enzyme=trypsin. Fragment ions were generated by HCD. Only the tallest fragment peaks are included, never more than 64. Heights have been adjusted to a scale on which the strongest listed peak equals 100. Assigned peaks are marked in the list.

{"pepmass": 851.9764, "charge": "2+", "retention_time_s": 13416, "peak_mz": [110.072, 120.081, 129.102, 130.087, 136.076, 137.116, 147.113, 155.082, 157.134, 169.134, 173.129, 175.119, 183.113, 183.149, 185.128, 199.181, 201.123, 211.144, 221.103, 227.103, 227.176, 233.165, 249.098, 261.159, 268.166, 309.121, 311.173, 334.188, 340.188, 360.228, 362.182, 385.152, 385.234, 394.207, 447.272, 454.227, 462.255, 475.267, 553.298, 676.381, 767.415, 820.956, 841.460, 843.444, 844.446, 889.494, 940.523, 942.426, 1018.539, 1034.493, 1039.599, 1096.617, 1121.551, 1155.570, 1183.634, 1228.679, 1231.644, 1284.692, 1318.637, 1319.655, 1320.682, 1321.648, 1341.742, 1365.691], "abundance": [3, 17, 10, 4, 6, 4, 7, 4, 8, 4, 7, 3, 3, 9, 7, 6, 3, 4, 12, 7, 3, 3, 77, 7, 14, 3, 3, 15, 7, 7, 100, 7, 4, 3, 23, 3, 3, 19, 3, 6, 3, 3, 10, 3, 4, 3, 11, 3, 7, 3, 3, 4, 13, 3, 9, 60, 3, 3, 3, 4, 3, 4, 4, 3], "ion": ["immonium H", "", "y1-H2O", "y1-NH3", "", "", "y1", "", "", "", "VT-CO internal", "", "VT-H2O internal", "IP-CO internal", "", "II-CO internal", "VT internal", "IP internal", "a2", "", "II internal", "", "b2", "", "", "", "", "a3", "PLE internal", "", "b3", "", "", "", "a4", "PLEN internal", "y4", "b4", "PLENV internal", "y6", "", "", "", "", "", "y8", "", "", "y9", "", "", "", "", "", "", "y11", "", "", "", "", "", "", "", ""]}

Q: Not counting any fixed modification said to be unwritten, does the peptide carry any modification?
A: Yes. To report: cyclisation to pyroglutamate on the N-terminus.

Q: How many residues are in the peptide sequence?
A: Peptide length = 15 residues.

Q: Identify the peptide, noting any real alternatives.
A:
* [-17.0265]-QHIIPLENVTIDSIK (0.99)